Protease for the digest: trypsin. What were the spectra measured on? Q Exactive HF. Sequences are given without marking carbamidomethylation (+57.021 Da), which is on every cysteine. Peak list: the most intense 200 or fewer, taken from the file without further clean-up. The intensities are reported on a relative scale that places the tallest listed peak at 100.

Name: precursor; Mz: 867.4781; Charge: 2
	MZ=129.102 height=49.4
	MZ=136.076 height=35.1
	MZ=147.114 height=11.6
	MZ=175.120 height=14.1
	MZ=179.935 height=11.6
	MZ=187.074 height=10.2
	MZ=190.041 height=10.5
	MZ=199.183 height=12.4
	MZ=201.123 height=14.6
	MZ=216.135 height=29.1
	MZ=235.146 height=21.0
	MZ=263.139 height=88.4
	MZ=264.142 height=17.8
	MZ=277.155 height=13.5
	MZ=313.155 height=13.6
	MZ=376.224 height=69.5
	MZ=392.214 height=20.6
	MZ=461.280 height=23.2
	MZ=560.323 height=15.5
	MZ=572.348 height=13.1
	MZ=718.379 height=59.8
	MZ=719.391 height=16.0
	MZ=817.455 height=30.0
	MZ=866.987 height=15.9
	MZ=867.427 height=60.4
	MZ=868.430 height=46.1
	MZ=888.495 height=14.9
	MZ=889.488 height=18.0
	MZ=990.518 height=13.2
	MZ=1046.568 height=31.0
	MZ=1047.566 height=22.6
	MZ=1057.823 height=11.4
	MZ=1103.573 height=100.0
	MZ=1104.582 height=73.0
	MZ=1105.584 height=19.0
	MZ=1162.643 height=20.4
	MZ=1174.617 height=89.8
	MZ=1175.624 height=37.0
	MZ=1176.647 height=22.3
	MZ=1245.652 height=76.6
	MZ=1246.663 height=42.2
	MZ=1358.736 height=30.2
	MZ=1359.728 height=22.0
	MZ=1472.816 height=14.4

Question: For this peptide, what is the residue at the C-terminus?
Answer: Residue: arginine (R).

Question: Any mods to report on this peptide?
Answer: No, none.

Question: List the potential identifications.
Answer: VYLLAAGGTAVGTGLNTR [confident]

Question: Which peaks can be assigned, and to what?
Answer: y1 = 175.120; y5 = 560.323; y7 = 718.379; y8 = 817.455; y9 = 888.495; y11 = 1046.568; y12 = 1103.573; y13 = 1174.617; y14 = 1245.652; y15 = 1358.736; b2 = 263.139; b3 = 376.224; a2 = 235.146; int YL = 277.155; imm. Y = 136.076; b2 13C = 264.142; y11 13C = 1047.566; y12 13C = 1104.582; y12 13C2 = 1105.584; y13 13C = 1175.624; y14 13C = 1246.663; y15 13C = 1359.728

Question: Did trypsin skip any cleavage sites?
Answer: None were missed.

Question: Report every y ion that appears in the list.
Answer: y1, y5, y7, y8, y9, y11, y12, y13, y14 and y15.

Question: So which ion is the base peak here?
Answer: m/z 1103.573: y12, the last 12 residues (GGTAVGTGLNTR), charge 1+.